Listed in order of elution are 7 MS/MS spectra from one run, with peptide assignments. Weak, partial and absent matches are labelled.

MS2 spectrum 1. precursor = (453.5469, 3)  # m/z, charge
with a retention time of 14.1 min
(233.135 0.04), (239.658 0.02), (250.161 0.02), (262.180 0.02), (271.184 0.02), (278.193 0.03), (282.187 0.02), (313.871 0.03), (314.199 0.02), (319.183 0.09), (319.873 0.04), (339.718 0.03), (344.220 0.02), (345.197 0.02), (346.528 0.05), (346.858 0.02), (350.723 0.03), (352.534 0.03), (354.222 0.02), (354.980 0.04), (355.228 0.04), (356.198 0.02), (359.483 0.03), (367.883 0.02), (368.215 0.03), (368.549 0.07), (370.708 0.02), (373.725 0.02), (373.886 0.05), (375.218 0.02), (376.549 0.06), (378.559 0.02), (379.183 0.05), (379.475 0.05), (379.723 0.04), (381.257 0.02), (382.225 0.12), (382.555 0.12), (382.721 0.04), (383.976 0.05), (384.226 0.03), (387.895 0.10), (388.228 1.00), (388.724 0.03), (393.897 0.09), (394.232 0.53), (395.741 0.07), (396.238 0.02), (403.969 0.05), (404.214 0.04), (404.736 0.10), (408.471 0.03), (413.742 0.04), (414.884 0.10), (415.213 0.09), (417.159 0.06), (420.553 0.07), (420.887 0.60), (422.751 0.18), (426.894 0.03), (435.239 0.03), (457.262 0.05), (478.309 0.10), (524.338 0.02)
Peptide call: SR(+6.02)S(+79.97)PS(+79.97)HTR(+6.02)PR(+6.02)
Confidence: 0.60
Alternative assignments: anything else - 0.40
What each peak is: 233.135 = b2-NH3+, 250.161 = b2+, 262.180 = y4-H2O++, 271.184 = y4++, 278.193 = y2+, 319.183 = b3-H3PO4+, 339.718 = y5++, 417.159 = b3+, 420.887 = p-H3PO4+++, 422.751 = y7-H3PO4++, 524.338 = y4-NH3+

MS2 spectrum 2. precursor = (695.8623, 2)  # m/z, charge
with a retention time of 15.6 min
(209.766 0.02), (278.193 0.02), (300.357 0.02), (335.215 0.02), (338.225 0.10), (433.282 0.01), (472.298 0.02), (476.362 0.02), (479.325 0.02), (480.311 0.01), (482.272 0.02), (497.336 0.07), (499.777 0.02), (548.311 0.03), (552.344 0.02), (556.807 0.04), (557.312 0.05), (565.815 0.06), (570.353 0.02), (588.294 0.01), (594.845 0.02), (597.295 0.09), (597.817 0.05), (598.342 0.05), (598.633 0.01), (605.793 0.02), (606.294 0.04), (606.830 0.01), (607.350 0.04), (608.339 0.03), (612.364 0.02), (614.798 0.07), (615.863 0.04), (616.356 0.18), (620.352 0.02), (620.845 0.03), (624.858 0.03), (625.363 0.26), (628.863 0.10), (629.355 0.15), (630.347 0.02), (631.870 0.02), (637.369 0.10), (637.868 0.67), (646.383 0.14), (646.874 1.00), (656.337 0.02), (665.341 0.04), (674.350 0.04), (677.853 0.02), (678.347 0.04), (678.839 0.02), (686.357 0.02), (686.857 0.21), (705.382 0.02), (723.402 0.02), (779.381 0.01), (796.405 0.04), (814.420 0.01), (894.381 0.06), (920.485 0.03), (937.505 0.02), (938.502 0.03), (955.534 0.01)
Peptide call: R(+6.02)ASS(+79.97)R(+6.02)EDGR(+6.02)PR(+6.02)
Confidence: 0.55
Alternative assignments: R(+6.02)AS(+79.97)SR(+6.02)EDGR(+6.02)PR(+6.02) - 0.30; anything else - 0.15
What each peak is (top candidate): 278.193 = y2+, 479.325 = y4-H2O+, 480.311 = y4-NH3+, 497.336 = y4+, 552.344 = b5-H3PO4+, 556.807 = b10-H3PO4++, 557.312 = b10-H3PO4++ isotope, 565.815 = y10-H3PO4++, 605.793 = b10++, 606.294 = y10-NH3++, 612.364 = y5+, 614.798 = y10++, 646.874 = p-H3PO4++, 686.857 = p-H2O++, 723.402 = y6-H2O+, 796.405 = b7-H3PO4+, 894.381 = b7+

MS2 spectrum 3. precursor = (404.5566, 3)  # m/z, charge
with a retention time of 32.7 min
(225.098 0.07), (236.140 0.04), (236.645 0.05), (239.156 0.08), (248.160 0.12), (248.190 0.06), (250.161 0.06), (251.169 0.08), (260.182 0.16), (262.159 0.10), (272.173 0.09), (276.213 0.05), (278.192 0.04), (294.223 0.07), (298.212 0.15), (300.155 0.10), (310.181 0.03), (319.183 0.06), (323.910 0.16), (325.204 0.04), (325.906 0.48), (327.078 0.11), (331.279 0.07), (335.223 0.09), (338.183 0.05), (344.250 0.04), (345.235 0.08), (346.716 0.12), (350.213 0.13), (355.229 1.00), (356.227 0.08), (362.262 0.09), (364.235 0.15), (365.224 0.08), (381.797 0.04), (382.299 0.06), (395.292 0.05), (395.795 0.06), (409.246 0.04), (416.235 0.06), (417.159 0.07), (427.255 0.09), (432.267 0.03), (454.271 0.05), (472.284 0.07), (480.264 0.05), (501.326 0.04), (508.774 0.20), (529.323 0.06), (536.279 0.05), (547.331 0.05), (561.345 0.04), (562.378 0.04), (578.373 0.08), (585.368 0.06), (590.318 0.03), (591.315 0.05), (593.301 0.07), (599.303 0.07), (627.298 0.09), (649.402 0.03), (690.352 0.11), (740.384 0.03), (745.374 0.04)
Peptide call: SR(+6.02)S(+79.97)PIIHSPK(+4.03)
Confidence: 0.85
Alternative assignments: anything else - 0.15
Chemical formula: C43[13C]6H81[2H]4N16O17P; Precursor mass error: +0.9 ppm; Residues whose order the peaks leave open: S1-R2, P4-I5, P9-K10
What each peak is: 236.645 = y4++, 248.190 = y2+, 250.161 = b2+, 319.183 = b3-H3PO4+, 335.223 = y3+, 416.235 = b4-H3PO4+, 417.159 = b3+, 454.271 = y4-H2O+, 472.284 = y4+, 529.323 = b5-H3PO4+, 585.368 = y5+, 599.303 = a5+, 627.298 = b5+, 740.384 = b6+

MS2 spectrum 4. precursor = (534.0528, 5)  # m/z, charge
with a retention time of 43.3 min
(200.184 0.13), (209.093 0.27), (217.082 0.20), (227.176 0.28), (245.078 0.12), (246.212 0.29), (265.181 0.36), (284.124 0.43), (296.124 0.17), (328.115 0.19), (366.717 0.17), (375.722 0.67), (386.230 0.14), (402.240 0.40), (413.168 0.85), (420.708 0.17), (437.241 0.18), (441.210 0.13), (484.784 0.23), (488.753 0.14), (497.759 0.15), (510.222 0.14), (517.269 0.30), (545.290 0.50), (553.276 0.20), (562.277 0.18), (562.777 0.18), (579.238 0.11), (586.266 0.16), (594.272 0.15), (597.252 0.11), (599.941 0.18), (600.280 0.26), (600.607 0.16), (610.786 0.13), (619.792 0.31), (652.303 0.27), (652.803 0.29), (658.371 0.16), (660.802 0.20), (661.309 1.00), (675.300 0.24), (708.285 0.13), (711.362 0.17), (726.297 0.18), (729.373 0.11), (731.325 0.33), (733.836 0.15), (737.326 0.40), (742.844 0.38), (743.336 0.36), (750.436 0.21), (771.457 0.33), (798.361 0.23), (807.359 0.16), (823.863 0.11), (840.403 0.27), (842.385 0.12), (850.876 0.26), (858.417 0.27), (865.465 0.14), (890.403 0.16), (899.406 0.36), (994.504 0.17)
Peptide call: LLK(+4.03)PGEEPSEYT(+79.97)DEEDTK(+4.03)DHNK(+4.03)
Confidence: 0.98
Chemical formula: C109H157[2H]12N28O47P; Precursor mass error: +3.4 ppm; Residues whose order the peaks leave open: K3-E7, P8-T12, T17-K18, N21-K22
What each peak is: 217.082 = int SE, 227.176 = b2+, 245.078 = int DE, 246.212 = int LK(+4.03), 265.181 = y2+, 284.124 = int PGE, 366.717 = y6-H2O++, 375.722 = y6++, 386.230 = b7++, 402.240 = y3+, 413.168 = int PGEE, 488.753 = y8-H2O++, 497.759 = y8++, 510.222 = int PGEEP, 517.269 = y4+, 553.276 = y9-H2O++, 562.277 = y9++, 562.777 = y9++ isotope, 597.252 = int PGEEPS, 610.786 = y10-H2O++, 619.792 = y10++, 661.309 = y11-H3PO4++, 742.844 = y12-H3PO4++, 750.436 = y6+, 771.457 = b7+, 807.359 = y13-H3PO4++, 850.876 = y14-H3PO4++, 865.465 = y7+, 899.406 = y15-H3PO4++, 994.504 = y8+

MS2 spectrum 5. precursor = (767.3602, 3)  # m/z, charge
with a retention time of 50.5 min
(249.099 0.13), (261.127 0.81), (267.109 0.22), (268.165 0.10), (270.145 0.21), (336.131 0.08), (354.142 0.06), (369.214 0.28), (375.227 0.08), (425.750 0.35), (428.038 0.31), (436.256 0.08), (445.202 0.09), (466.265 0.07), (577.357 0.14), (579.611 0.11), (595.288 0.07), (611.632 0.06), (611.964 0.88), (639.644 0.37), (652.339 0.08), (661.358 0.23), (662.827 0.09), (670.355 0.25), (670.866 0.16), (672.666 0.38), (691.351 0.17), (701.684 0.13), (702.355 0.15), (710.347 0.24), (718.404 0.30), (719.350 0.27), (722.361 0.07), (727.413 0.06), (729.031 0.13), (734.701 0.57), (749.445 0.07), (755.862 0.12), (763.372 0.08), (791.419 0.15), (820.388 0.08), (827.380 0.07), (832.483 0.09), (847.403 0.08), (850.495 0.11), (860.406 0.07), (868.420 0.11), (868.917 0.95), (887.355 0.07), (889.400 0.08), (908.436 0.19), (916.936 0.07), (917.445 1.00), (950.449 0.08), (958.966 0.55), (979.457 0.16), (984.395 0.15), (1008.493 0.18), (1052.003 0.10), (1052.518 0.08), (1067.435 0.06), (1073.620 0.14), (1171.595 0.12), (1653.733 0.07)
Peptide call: VSVT(+79.97)PPEESQNSDTPPR(+6.02)PDR(+6.02)
Confidence: 0.99
Chemical formula: C79[13C]12H147N28O39P; Precursor mass error: +2.9 ppm; Residues whose order the peaks leave open: V1-T4, S9-D13, P15-R20
What each peak is: 268.165 = b3-H2O+, 369.214 = b4-H3PO4+, 375.227 = y6++, 425.750 = y7++, 466.265 = b5-H3PO4+, 691.351 = y12++, 734.701 = p-H3PO4+++, 749.445 = y6+, 755.862 = y13++, 820.388 = y14++, 832.483 = y7-H2O+, 850.495 = y7+, 860.406 = y15-NH3++, 868.917 = y15++, 908.436 = b9-H3PO4+, 917.445 = y16++, 958.966 = y17-H3PO4++, 1008.493 = y18-H3PO4++, 1052.003 = y19-H3PO4++

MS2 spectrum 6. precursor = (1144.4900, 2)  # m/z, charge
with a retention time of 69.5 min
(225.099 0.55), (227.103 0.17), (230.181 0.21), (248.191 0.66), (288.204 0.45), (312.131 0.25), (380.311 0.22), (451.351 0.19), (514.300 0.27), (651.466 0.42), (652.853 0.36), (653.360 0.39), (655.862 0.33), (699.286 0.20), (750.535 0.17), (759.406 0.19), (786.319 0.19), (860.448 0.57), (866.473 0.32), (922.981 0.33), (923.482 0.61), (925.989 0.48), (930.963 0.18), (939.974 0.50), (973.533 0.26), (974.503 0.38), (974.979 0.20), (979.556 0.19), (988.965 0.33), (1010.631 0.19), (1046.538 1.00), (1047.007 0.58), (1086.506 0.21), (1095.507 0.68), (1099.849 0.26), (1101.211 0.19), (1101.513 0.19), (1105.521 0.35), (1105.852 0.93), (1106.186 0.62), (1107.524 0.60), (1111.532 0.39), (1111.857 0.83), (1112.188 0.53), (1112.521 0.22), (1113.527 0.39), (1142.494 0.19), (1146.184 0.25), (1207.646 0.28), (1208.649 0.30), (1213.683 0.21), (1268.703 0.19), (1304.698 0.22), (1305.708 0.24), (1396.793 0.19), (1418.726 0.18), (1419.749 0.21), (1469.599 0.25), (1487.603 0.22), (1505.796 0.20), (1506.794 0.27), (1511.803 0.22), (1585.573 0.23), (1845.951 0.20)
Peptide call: S(+79.97)GSPS(+79.97)DNSGAEEMEVSLAK(+4.03)PK(+4.03)
Confidence: 0.40
Alternative assignments: SGS(+79.97)PS(+79.97)DNSGAEEMEVSLAK(+4.03)PK(+4.03) - 0.20; S(+79.97)GSPSDNS(+79.97)GAEEMEVSLAK(+4.03)PK(+4.03) - 0.15; SGS(+79.97)PSDNS(+79.97)GAEEMEVSLAK(+4.03)PK(+4.03) - 0.10
What each peak is (top candidate): 230.181 = y2-H2O+, 248.191 = y2+, 380.311 = y3+, 451.351 = y4+, 651.466 = y6+, 750.535 = y7+, 939.974 = y18-H3PO4++, 988.965 = y18++, 1095.507 = p-H3PO4++, 1268.703 = y11+

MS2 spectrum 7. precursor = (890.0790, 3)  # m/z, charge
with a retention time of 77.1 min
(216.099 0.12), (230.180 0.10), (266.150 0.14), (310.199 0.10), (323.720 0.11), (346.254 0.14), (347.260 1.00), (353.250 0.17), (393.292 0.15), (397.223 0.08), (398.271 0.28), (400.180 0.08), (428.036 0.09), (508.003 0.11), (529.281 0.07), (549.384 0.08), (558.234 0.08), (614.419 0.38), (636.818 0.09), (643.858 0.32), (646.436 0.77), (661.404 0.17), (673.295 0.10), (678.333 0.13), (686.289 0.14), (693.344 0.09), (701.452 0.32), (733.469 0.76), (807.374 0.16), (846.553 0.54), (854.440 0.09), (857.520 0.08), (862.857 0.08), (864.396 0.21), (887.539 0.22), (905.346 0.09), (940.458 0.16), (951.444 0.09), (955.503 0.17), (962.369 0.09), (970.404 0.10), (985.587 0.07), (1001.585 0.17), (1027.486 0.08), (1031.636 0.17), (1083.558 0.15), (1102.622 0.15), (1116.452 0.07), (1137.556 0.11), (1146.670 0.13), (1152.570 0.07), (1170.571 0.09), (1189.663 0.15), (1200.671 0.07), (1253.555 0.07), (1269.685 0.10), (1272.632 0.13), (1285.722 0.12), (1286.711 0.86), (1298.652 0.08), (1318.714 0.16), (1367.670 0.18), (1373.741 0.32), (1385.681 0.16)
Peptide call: FR(+6.02)S(+79.97)PSDEGPGSM(+15.99)GDDGQLSPGVLVR(+6.02)
Confidence: 0.60
Alternative assignments: FR(+6.02)SPS(+79.97)DEGPGSM(+15.99)GDDGQLSPGVLVR(+6.02) - 0.35
What each peak is (top candidate): 310.199 = b2+, 323.720 = y6++, 393.292 = y3+, 549.384 = y5+, 646.436 = y6+, 678.333 = b6-H3PO4+, 733.469 = y7+, 807.374 = b7-H3PO4+, 846.553 = y8+, 862.857 = b17-H3PO4++, 864.396 = b8-H3PO4+, 905.346 = b7+, 962.369 = b8+, 1031.636 = y10+, 1116.452 = b10+, 1146.670 = y11+, 1318.714 = y13+

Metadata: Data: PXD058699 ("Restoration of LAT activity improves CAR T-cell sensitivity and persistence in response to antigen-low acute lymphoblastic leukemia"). Sampled organism(s): Homo sapiens. Experimental condition: strain: Jurkat (CD22BBz CAR clone) co-incubated with NALM6; material: cells; time: 15 min co-incubation; extract: phosphopeptides (TiO2 and Fe-NTA enrichment); fraction: high pH fraction 11. Digestion: trypsin. Instrument: Q Exactive HF-X, HCD.